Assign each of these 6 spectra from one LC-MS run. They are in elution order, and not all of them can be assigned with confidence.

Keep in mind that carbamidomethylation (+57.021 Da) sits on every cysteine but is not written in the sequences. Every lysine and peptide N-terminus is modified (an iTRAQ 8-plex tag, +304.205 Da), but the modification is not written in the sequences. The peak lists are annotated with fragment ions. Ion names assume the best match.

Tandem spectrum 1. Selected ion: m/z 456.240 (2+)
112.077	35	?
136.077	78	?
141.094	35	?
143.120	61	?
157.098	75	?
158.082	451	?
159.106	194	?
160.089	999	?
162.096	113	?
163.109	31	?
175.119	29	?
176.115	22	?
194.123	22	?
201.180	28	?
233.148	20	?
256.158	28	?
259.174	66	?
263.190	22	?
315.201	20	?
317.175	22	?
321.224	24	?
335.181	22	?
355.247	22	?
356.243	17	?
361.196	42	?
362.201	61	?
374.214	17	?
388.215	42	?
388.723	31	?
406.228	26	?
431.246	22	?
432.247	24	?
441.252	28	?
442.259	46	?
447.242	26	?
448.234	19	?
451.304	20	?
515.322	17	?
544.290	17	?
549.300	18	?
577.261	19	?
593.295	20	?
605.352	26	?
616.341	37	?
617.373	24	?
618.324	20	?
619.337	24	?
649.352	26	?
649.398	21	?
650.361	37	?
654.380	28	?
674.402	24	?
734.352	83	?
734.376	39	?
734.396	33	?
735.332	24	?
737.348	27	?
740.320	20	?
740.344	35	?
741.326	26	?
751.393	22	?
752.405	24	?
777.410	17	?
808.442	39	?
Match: unknown
Observed mass: 910.465 Da

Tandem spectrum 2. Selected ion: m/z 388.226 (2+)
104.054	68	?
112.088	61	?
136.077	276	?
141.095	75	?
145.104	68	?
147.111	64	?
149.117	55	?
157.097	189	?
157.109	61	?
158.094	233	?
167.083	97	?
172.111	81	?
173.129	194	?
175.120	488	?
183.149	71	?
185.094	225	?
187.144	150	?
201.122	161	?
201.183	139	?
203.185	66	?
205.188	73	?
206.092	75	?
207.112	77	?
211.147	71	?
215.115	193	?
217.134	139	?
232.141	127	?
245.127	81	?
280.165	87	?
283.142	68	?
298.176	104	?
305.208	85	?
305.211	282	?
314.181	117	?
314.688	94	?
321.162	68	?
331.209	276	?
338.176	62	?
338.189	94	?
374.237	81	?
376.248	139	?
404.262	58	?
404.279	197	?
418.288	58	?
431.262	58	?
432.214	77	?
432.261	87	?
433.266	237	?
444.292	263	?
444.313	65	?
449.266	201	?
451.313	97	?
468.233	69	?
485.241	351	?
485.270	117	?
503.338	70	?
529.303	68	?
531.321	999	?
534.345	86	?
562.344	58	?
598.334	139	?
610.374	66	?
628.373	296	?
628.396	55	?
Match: unassigned
Observed mass: 774.437 Da

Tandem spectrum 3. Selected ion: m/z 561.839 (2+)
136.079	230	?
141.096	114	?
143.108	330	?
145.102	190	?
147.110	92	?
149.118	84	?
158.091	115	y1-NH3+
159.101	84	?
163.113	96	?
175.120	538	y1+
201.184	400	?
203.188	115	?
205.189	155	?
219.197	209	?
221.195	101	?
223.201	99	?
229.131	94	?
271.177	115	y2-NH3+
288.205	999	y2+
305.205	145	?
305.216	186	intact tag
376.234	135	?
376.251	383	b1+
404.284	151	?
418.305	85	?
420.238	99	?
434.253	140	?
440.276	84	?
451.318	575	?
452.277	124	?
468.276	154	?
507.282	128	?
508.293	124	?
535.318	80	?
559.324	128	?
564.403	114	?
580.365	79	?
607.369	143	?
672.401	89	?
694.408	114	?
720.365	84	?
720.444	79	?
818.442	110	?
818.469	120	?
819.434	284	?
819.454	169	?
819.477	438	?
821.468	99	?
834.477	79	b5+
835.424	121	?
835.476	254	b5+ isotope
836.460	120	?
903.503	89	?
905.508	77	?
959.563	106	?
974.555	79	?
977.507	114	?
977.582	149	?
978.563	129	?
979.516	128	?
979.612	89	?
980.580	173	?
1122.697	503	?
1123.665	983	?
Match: AMVLDLR with an M+1 precursor
Posterior probability: 20%
Runners-up: AGHPPALR, 15%
The fragments do not clearly separate these candidates.
Observed mass: 1121.663 Da (M+1 peak)

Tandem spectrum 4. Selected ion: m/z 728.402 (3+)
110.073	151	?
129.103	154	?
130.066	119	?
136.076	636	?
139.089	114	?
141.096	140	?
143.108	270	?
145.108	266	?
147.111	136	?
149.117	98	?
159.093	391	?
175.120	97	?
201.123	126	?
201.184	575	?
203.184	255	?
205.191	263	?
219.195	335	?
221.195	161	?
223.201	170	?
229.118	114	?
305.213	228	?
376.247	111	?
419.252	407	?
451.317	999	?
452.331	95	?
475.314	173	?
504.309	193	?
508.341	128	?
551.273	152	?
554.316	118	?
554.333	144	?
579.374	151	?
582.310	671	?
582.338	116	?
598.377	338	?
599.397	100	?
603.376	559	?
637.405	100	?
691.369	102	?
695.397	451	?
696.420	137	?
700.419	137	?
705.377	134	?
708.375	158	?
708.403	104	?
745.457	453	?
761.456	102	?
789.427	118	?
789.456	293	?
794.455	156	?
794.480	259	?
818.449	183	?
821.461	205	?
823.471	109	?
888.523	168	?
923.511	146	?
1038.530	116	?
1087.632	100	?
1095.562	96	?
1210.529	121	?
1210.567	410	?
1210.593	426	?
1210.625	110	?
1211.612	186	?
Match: unidentified
Observed mass: 2182.184 Da

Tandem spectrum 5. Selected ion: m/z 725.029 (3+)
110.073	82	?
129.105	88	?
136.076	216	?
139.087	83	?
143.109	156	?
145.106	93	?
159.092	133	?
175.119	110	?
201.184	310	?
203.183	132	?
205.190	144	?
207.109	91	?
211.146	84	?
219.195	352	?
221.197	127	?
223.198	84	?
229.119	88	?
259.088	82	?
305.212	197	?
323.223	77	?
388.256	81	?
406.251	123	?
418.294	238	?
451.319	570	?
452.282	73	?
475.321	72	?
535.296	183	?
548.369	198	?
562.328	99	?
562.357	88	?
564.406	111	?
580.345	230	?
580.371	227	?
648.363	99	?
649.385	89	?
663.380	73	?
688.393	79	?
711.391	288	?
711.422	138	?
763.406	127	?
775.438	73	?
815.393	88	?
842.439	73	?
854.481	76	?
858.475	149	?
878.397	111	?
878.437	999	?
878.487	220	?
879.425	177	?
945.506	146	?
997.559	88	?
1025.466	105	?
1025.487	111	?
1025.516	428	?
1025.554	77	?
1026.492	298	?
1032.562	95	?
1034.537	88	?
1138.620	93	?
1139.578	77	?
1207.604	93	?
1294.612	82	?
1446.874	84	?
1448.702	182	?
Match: none found
Observed mass: 2172.065 Da

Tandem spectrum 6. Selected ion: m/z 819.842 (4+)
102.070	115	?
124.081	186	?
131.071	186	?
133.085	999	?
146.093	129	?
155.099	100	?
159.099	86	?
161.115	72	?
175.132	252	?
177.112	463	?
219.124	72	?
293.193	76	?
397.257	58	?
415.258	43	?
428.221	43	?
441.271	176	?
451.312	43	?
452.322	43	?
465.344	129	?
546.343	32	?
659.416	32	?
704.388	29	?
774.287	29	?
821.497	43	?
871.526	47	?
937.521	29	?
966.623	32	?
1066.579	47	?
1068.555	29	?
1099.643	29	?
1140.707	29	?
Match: no reliable match
Observed mass: 3275.339 Da

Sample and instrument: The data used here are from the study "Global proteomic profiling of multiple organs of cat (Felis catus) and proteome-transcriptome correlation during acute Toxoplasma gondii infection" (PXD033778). Sample from Felis catus. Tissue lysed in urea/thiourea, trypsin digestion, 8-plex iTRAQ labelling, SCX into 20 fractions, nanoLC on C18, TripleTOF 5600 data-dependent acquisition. Proteins were cut into peptides with trypsin. The experiment used TripleTOF 5600 as its mass spectrometer.